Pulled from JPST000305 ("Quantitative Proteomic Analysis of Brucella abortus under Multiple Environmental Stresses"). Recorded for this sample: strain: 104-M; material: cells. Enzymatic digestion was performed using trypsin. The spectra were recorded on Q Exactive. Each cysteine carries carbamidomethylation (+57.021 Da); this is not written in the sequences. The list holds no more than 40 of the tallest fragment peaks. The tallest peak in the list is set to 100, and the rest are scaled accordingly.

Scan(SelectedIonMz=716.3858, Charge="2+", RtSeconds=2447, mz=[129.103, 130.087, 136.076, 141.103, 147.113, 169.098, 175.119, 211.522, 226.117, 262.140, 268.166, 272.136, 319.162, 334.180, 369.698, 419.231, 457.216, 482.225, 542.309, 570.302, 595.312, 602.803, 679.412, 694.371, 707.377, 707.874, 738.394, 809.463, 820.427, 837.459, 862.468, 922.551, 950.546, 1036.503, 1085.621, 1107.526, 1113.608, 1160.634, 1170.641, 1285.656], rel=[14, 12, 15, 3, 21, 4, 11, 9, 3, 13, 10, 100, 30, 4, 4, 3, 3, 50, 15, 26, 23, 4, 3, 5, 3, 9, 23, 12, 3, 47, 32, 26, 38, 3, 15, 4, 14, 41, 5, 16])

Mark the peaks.
147.11  y1
262.14  y2
319.16  y3
482.23  y4
595.31  y5
862.47  y8
1160.63  y11
272.14  b2
457.22  b4
570.30  b5
334.18  b6 2+
738.39  b7
369.70  b7 2+
837.46  b8
419.23  b8 2+
950.55  b9
1113.61  b10
1285.66  b12
129.10  y1-H2O
130.09  y1-NH3
820.43  b8-NH3
542.31  a5
809.46  a8
922.55  a9
707.38  parent-H2O 2+
707.87  parent-NH3 2+
141.10  int(PA-CO)
169.10  int(PA)
268.17  int(PAV)
136.08  Imm-Y

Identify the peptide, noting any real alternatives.
RN(+0.98)GQIPAVIYGDK, probability 0.99